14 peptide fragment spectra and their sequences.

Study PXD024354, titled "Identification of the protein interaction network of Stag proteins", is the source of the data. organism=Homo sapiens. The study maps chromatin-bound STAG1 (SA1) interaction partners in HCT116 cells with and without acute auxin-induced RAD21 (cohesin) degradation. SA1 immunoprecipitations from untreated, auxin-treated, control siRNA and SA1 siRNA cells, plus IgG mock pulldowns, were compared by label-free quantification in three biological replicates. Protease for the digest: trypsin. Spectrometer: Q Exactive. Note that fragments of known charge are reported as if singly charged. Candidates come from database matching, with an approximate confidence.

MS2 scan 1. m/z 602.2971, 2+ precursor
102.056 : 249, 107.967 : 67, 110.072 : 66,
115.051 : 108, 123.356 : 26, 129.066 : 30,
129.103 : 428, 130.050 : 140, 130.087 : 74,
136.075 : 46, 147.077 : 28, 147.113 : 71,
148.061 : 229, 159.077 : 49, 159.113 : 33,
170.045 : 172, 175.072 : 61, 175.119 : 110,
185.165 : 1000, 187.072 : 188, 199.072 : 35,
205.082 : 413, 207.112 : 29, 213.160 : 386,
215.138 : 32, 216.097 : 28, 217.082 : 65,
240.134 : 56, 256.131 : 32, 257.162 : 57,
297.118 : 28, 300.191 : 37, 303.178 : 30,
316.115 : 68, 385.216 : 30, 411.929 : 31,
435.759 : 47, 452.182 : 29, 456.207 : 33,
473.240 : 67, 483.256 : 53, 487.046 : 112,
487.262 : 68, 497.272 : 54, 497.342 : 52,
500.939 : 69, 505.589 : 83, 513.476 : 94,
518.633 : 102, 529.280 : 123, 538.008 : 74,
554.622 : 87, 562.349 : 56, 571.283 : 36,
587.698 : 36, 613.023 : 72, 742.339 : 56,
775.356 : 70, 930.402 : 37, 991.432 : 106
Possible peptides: {"VLSEKQNAEGE": "99%"}
Theoretical neutral mass: 1202.5779 Da
Mass error: +1.5 ppm
Explained intensity: 50%
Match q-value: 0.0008
Precursor neutral mass: 1202.580 Da
Annotated peaks: y1 (148.061), y2 (205.082), y7 (775.356), y9 (991.432), b2 (213.160), b3 (300.191), y1-18 (130.050), y2-18 (187.072), y3-18 (316.115), a2 (185.165), internal SE-18 (199.072), internal SE (217.082), internal KQ (257.162), Imm-E (102.056)

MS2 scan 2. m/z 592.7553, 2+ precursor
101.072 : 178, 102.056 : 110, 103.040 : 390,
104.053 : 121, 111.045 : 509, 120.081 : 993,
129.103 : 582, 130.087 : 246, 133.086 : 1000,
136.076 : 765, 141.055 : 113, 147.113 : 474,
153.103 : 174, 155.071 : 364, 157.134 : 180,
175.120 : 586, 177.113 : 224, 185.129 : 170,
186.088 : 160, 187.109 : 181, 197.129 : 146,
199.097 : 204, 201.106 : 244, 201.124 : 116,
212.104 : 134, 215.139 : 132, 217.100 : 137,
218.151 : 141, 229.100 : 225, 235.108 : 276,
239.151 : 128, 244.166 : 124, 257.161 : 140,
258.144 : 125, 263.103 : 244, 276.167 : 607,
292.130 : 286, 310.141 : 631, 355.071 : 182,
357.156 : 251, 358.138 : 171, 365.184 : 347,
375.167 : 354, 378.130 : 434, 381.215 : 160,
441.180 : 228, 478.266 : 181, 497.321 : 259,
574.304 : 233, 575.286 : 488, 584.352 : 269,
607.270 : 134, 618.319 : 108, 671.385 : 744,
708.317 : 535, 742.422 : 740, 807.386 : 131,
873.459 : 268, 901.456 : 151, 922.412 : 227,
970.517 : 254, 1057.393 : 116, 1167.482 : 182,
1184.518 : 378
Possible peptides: {"FDDVTSEDTR": "99%"}
Theoretical neutral mass: 1183.4993 Da
Mass error: -2.8 ppm
Explained intensity: 22%
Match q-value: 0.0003
Precursor neutral mass: 1183.496 Da
Annotated peaks: y1 (175.120), y2 (276.167), y5 (607.270), y6 (708.317), y7 (807.386), y8 (922.412), b2 (263.103), b3 (378.130), a2 (235.108), Imm-E (102.056), Imm-F (120.081)

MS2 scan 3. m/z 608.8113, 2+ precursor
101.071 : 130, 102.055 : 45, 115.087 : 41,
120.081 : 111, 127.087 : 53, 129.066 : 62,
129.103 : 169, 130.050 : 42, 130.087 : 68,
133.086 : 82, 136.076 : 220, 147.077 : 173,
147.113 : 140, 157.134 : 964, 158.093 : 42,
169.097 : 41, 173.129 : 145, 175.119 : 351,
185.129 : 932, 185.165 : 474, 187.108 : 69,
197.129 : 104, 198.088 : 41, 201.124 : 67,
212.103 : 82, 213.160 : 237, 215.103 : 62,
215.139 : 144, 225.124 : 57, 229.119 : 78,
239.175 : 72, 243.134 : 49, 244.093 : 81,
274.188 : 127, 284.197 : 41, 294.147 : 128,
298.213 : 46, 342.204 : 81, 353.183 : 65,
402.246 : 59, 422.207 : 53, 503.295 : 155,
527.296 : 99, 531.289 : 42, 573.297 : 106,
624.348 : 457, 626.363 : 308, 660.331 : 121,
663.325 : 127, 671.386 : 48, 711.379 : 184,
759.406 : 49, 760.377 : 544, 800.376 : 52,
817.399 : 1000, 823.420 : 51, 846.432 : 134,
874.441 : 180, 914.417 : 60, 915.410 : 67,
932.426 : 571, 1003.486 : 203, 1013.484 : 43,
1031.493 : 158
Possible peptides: {"ELQSVEQEVR": "90%"}
Theoretical neutral mass: 1215.6095 Da
Mass error: -1.2 ppm
Explained intensity: 13%
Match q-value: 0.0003
Precursor neutral mass: 1215.608 Da
Annotated peaks: y1 (175.119), y2 (274.188), y4 (531.289), y5 (660.331), y6 (759.406), y7 (846.432), b2 (243.134), y1-17 (158.093), b2-18 (225.124), b3-18 (353.183), a1 (102.055), a2 (215.139), Imm-Q (101.071)

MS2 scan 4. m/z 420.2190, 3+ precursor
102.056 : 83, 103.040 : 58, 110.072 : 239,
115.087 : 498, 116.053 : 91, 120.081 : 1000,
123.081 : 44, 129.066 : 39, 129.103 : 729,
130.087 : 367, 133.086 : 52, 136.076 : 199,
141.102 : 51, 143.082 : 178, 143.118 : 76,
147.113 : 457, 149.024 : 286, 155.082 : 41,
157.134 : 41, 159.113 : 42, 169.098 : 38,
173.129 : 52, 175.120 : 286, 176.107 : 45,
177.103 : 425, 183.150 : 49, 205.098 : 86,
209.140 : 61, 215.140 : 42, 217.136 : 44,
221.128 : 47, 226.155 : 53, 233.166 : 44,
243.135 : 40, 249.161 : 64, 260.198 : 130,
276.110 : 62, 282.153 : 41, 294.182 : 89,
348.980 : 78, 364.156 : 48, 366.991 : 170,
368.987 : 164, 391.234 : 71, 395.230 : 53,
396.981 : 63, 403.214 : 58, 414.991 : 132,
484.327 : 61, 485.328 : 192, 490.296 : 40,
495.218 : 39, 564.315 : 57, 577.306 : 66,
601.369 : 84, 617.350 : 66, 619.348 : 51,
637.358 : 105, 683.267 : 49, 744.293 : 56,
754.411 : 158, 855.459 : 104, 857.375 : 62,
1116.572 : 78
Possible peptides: {"AAGGFTHDELLK": "99%"}
Theoretical neutral mass: 1257.6354 Da
Mass error: -0.1 ppm
Explained intensity: 49%
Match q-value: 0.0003
Precursor neutral mass: 1257.635 Da
Annotated peaks: y1 (147.113), y2 (260.198), y5 (617.350), y6 (754.411), y7 (855.459), y10 (1116.572), b2 (143.082), y1-18 (129.103), y1-17 (130.087), a2 (115.087), internal HDEL (495.218), Imm-E (102.056), Imm-H (110.072), Imm-F (120.081)

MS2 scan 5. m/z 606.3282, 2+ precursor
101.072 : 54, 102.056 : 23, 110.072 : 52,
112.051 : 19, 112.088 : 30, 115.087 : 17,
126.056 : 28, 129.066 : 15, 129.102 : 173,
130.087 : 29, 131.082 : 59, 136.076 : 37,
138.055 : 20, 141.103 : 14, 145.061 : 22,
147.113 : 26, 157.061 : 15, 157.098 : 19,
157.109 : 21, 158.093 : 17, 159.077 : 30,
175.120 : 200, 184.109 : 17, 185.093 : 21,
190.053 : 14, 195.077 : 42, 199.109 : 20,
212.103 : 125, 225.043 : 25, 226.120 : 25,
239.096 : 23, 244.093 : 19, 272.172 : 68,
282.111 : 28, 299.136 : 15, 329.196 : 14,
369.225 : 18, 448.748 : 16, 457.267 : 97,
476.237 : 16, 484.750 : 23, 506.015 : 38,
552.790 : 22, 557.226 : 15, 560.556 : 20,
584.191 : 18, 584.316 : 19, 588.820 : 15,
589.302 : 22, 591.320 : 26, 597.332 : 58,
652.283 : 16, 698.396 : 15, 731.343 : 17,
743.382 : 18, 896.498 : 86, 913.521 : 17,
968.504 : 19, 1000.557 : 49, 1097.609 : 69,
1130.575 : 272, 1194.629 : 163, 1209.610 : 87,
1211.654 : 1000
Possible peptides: {"NPSPTTRPVSR": "90%"}
Theoretical neutral mass: 1210.6418 Da
Mass error: +0.0 ppm
Explained intensity: 51%
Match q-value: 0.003
Precursor neutral mass: 1210.642 Da
Annotated peaks: y1 (175.120), y8 (913.521), y8^2 (457.267), y9 (1000.557), y10 (1097.609), b2 (212.103), b3 (299.136), y1-18 (157.109), y1-17 (158.093), y6-17 (698.396), y8-17 (896.498), y8-17^2 (448.748), b2-17 (195.077), b3-17 (282.111), a2 (184.109), precursor (1211.654), Imm-R-17 (112.088)

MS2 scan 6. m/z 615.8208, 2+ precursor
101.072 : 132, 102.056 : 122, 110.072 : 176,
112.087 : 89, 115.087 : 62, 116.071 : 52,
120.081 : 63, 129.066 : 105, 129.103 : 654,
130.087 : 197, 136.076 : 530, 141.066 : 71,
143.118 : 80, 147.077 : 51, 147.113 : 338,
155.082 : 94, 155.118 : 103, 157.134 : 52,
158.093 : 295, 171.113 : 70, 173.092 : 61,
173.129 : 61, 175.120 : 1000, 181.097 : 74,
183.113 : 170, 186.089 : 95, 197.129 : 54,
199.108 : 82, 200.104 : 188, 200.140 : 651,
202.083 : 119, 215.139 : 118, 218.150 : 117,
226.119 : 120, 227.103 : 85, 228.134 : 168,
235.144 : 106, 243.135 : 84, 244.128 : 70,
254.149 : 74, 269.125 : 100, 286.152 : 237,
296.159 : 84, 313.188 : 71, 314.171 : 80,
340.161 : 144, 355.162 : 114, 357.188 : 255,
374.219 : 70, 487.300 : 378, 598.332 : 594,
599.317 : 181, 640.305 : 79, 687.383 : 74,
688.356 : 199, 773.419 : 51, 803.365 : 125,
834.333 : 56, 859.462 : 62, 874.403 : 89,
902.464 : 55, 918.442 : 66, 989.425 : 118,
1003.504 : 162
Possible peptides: {"NLTENQEALAK": "99%"}
Theoretical neutral mass: 1229.6252 Da
Mass error: +1.5 ppm
Explained intensity: 26%
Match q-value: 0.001
Precursor neutral mass: 1229.627 Da
Annotated peaks: y1 (147.113), y2 (218.150), y7 (773.419), y8 (902.464), y9 (1003.504), b2 (228.134), y1-18 (129.103), y1-17 (130.087), a2 (200.140), Imm-Q (101.072), Imm-E (102.056)

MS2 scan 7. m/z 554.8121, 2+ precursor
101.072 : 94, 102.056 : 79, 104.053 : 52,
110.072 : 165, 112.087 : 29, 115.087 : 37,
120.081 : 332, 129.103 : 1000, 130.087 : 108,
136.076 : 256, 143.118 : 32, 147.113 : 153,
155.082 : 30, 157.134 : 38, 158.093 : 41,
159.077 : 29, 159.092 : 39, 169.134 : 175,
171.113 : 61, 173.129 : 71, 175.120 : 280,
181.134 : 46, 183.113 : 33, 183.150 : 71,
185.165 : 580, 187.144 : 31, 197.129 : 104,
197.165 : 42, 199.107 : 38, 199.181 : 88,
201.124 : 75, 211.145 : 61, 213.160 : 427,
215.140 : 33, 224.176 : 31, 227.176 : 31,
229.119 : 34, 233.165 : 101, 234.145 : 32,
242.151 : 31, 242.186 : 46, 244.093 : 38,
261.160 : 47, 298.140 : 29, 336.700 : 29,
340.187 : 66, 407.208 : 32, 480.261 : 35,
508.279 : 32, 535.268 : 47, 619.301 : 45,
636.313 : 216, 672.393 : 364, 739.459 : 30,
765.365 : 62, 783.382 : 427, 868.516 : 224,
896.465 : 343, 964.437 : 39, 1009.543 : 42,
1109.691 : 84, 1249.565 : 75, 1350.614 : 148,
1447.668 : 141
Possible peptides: {"VLIFTQMTR": "99%"}
Theoretical neutral mass: 1107.6111 Da
Mass error: -1.3 ppm
Explained intensity: 39%
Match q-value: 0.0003
Precursor neutral mass: 1107.610 Da
Annotated peaks: y1 (175.120), y3 (407.208), y4 (535.268), y5 (636.313), y6 (783.382), y7 (896.465), y8 (1009.543), b2 (213.160), y1-17 (158.093), y6-18 (765.365), a2 (185.165), Imm-Q (101.072), Imm-M (104.053), Imm-R-17 (112.087), Imm-F (120.081)

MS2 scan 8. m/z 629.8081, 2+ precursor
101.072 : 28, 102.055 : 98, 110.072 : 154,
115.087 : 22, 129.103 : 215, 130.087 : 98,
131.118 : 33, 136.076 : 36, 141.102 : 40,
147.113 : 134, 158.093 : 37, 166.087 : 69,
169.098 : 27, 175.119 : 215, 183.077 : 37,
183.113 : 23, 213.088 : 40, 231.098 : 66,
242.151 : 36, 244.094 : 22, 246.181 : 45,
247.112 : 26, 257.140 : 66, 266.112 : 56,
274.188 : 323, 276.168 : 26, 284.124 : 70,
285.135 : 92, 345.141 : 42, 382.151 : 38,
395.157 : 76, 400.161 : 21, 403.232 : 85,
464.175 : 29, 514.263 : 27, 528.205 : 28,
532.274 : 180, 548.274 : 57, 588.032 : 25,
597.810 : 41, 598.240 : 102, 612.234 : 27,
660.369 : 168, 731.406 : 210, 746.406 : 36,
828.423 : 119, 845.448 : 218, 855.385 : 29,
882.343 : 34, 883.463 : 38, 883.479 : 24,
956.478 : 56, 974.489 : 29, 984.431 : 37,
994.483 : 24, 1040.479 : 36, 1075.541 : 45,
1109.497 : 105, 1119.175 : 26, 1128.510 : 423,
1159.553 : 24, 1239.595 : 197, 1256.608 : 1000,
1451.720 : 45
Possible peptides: {"VM(ox)EHDGQSLVK": "90%"}
Theoretical neutral mass: 1257.6023 Da
Mass error: -0.5 ppm
Explained intensity: 17%
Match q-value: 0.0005
Precursor neutral mass: 1257.602 Da
Annotated peaks: y1 (147.113), y2 (246.181), y7 (746.406), y8 (883.463), y10 (1159.553), b2 (247.112), y1-18 (129.103), y1-17 (130.087), b2-64 (183.113), b8-18 (882.343), precursor-64^2 (597.810), Imm-Q (101.072), Imm-E (102.055), Imm-H (110.072)

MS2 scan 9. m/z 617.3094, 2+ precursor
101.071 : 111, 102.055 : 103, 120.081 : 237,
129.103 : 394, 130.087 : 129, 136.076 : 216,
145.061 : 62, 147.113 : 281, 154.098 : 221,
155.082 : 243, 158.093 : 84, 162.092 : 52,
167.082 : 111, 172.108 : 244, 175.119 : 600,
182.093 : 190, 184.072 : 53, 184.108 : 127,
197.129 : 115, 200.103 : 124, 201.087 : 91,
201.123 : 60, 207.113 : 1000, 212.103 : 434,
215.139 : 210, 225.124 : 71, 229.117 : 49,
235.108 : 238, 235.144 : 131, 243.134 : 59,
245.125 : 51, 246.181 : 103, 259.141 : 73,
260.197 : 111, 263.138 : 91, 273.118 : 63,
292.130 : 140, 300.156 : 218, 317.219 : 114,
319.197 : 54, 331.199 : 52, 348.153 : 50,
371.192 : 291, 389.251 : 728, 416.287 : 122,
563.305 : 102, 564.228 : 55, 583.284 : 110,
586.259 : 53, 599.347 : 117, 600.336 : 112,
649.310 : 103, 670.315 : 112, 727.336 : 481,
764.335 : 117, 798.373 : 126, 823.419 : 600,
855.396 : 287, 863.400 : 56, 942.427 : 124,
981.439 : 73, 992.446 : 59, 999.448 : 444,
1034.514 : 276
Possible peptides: {"QAPNPYSSEIK": "99%"}
Theoretical neutral mass: 1232.6037 Da
Mass error: +0.4 ppm
Explained intensity: 25%
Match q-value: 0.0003
Precursor neutral mass: 1232.604 Da
Annotated peaks: y1 (147.113), y2 (260.197), y5 (563.305), y7 (823.419), y9 (1034.514), b2 (200.103), y1-18 (129.103), y1-17 (130.087), b2-18 (182.093), a1 (101.071), a2 (172.108), internal PYSSE (564.228), Imm-E (102.055), Imm-Y (136.076)

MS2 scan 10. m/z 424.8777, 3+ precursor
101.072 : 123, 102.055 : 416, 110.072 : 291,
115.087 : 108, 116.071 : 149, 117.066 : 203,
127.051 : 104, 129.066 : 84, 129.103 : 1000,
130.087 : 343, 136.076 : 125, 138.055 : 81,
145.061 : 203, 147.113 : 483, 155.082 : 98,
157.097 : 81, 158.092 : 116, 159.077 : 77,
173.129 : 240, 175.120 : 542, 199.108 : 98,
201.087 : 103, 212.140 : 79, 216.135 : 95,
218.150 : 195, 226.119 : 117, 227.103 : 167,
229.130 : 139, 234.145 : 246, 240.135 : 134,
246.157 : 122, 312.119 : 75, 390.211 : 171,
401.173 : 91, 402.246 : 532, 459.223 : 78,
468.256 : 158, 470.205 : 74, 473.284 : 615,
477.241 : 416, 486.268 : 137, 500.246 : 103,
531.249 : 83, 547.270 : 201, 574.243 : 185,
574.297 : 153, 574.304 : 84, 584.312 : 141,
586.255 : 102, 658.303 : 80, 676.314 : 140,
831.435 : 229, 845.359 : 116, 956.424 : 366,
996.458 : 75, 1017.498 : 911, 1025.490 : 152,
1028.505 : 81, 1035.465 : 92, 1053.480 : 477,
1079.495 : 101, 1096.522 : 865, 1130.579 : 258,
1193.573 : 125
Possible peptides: {"GDKASDPEAGVAR": "99%"}
Theoretical neutral mass: 1271.6106 Da
Mass error: +0.5 ppm
Explained intensity: 22%
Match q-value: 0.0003
Precursor neutral mass: 1271.611 Da
Annotated peaks: y1 (175.120), y2 (246.157), y4 (402.246), y5 (473.284), b5 (459.223), b6 (574.243), y1-17 (158.092), y2-17 (229.130), y6-18 (584.312), a2 (145.061), Imm-E (102.055)

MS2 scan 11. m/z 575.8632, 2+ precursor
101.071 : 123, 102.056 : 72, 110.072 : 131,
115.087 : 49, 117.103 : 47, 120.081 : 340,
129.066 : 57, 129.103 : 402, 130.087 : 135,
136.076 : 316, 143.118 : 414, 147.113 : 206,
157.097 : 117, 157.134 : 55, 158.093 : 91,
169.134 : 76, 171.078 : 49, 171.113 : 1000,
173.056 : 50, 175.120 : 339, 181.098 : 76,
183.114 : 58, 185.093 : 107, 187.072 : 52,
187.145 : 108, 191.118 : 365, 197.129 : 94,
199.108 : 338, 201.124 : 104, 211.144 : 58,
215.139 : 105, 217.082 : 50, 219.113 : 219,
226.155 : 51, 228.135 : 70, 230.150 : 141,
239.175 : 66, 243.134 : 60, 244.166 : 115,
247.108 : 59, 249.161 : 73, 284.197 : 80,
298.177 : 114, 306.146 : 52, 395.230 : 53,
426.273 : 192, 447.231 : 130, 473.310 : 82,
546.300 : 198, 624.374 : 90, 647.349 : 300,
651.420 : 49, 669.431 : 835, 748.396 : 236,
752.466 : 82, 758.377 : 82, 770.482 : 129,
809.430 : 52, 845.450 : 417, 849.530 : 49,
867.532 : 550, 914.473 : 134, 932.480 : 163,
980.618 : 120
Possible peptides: {"AVLPTPVTKPK": "99%"}
Theoretical neutral mass: 1149.7121 Da
Mass error: -0.3 ppm
Explained intensity: 45%
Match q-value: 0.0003
Precursor neutral mass: 1149.712 Da
Annotated peaks: y1 (147.113), y2 (244.166), y4 (473.310), y6 (669.431), y7 (770.482), y8 (867.532), y9 (980.618), b2 (171.113), b3 (284.197), y1-18 (129.103), y1-17 (130.087), y2-18 (226.155), y6-18 (651.420), y7-18 (752.466), y8-18 (849.530), a2 (143.118), internal TPV (298.177), internal PTPV (395.230), internal PVTK (426.273), internal PTPVTK (624.374)

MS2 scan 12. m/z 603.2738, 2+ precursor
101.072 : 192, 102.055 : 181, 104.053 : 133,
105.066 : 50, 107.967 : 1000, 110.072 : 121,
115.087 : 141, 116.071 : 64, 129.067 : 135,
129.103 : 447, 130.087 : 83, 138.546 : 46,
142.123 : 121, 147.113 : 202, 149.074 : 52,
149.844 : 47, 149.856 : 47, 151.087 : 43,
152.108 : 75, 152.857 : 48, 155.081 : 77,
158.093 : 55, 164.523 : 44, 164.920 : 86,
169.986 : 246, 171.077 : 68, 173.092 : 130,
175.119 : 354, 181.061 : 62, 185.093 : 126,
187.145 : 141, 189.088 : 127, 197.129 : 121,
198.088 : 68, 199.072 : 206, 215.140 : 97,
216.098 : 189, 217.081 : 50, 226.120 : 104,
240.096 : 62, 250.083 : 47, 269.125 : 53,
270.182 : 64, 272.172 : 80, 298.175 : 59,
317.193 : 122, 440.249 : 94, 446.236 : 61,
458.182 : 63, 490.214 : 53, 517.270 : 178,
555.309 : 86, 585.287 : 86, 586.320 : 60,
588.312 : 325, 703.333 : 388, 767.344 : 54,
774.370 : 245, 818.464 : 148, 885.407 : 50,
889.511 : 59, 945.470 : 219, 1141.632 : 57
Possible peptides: {"ESSQADAAEAAR": "99%"}
Theoretical neutral mass: 1204.5320 Da
Mass error: +0.9 ppm
Explained intensity: 31%
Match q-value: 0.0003
Precursor neutral mass: 1204.533 Da
Annotated peaks: y1 (175.119), y3 (317.193), y4 (446.236), y5 (517.270), y6 (588.312), y7 (703.333), y8 (774.370), b2 (217.081), y1-17 (158.093), y9-17 (885.407), b2-18 (199.072), a1 (102.055), a2 (189.088), Imm-Q (101.072)

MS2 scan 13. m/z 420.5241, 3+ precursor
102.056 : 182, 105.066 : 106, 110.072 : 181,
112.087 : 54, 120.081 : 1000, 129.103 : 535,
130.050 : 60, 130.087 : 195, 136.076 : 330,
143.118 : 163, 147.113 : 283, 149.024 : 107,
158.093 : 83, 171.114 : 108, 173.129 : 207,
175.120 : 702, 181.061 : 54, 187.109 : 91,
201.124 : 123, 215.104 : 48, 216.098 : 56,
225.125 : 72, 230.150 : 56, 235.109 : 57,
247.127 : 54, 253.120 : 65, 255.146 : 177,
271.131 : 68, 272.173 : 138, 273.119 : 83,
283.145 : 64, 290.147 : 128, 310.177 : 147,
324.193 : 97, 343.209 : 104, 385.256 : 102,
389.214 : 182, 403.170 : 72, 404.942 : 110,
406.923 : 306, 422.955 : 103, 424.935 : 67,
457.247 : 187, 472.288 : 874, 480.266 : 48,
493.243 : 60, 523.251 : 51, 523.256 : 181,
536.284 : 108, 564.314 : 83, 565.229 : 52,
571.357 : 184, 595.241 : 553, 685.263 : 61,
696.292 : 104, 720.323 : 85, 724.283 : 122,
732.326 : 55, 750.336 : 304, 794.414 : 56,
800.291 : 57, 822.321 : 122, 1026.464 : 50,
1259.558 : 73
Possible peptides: {"SQEYTDFVDR": "99%"}
Theoretical neutral mass: 1258.5466 Da
Mass error: +3.1 ppm
Explained intensity: 30%
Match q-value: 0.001
Precursor neutral mass: 1258.550 Da
Annotated peaks: y1 (175.120), y2 (290.147), y3 (389.214), y4 (536.284), b2 (216.098), b6 (724.283), y1-17 (158.093), y2-17 (273.119), y8-18 (1026.464), precursor (1259.558), Imm-E (102.056), Imm-R-17 (112.087), Imm-F (120.081), Imm-Y (136.076)

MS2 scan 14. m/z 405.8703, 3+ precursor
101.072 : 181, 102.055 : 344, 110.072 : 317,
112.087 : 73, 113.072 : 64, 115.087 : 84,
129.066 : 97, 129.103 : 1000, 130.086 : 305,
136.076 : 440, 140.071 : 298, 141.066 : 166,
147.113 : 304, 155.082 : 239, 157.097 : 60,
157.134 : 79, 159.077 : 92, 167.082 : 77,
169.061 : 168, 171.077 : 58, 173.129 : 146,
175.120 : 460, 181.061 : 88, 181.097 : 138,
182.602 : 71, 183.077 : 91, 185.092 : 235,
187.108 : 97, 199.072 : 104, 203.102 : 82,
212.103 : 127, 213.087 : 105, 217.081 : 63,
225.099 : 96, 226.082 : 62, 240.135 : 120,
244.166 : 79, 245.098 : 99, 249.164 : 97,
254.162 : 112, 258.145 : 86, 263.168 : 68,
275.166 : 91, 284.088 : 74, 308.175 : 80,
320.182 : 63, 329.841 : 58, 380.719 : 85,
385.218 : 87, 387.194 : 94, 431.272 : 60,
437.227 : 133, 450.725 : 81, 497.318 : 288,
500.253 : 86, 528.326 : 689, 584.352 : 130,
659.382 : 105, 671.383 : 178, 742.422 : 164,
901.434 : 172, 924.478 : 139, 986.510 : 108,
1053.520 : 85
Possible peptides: {"QDVDTEPQKR": "90%"}
Theoretical neutral mass: 1214.5891 Da
Mass error: -0.0 ppm
Explained intensity: 20%
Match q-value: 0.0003
Precursor neutral mass: 1214.589 Da
Annotated peaks: y1 (175.120), y3 (431.272), y4 (528.326), y7^2 (437.227), y5-18^2 (320.182), b2-18 (226.082), a1 (101.072), Imm-E (102.055), Imm-R-17 (112.087)